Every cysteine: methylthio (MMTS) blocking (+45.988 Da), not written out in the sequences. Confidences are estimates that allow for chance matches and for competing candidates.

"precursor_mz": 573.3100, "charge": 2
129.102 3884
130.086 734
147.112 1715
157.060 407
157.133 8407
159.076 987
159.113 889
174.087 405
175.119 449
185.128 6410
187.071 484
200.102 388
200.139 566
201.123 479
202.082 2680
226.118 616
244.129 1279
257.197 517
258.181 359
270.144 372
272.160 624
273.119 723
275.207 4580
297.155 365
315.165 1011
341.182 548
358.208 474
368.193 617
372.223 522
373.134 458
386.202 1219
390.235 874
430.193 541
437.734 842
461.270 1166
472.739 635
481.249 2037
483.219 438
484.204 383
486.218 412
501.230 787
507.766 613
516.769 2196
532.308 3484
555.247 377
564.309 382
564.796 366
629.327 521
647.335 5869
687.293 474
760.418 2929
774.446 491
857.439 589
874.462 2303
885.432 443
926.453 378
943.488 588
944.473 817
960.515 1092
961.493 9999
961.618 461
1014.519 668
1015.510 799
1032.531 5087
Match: IASNLDAADKK, 99%
Mods: none
Calculated mass: 1144.6088 Da
Precursor error: -2.9 ppm
Bond coverage: 10 of 10
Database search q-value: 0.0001
From protein: Uncharacterized protein (AXG93_3506s1130, A0A176VKF2)
Residues: 564-574
Precursor neutral mass: 1144.605 Da
Order not shown by the fragments: none
Marked peaks:
  147.112 y1
  275.207 y2
  390.235 y3
  461.270 y4
  532.308 y5
  647.335 y6
  760.418 y7
  874.462 y8
  437.734 y8^2
  961.493 y9
  481.249 y9^2
  1032.531 y10
  516.769 y10^2
  185.128 b2
  272.160 b3
  386.202 b4
  129.102 y1-H2O
  130.086 y1-NH3
  257.197 y2-H2O
  258.181 y2-NH3
  372.223 y3-H2O
  629.327 y6-H2O
  315.165 y6-H2O^2
  857.439 y8-NH3
  943.488 y9-H2O
  944.473 y9-NH3
  472.739 y9-NH3^2
  1014.519 y10-H2O
  1015.510 y10-NH3
  507.766 y10-H2O^2
  368.193 b4-H2O
  157.133 a2
  358.208 a4
  564.309 precursor-H2O^2
  564.796 precursor-NH3^2
  159.076 AS internal
  174.087 SN-CO internal
  187.071 DA internal
  202.082 SN internal
  244.129 DK internal
  273.119 ASN internal
  373.134 DAAD internal
  430.193 SNLD internal

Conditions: The biological source of the sample is Marchantia polymorpha. Peptides were produced with trypsin as the protease. Instrument: Orbitrap Exploris 480, HCD.